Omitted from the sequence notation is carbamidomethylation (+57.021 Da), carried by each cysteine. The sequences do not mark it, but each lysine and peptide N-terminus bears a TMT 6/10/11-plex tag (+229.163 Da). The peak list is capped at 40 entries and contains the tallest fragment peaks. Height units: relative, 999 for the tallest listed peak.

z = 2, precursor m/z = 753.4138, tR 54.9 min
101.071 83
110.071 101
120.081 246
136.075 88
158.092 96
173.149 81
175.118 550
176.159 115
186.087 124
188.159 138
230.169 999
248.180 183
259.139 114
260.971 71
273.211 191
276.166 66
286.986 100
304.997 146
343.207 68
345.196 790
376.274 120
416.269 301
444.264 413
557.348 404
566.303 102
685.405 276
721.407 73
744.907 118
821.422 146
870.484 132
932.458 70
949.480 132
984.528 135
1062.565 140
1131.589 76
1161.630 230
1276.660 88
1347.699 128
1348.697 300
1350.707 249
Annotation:
230.169: tag ion
345.196: b1+
175.118: y1+
444.264: b2+
557.348: b3+
416.269: a2+
685.405: b4+
120.081: imm F
1161.630: y10+
821.422: y7+
1062.565: y9+
984.528: b7+
949.480: y8+
870.484: b6+
186.087: int(QG)
744.907: precursor-NH3++
259.139: y2-NH3+
158.092: y1-NH3+
101.071: imm Q
1131.589: b8+
932.458: y8-NH3+
276.166: y2+
Proposed peptides:
1. DVIQGQNFVTR (prob. 0.99)
Mods: only the fixed ones; Bonds covered: 9 of 10; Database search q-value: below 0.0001; Source protein: Tyrosine-protein kinase JAK3 (Jak3, Q62137); Protein's organism: Mus musculus

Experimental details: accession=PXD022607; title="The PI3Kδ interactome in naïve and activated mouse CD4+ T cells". The sample material stems from Mus musculus. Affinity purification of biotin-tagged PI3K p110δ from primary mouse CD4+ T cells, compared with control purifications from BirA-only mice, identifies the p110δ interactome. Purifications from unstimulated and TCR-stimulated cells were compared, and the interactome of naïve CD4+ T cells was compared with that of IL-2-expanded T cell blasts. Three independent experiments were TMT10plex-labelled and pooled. Recorded for this sample: material: CD4+ T cell blasts; extract: streptavidin affinity purification; mixed: p110δ-AviTag vs control pull-down, unstimulated vs TCR-stimulated. The proteins had been digested by trypsin. MS2 spectra: HCD, acquired on Q Exactive Plus.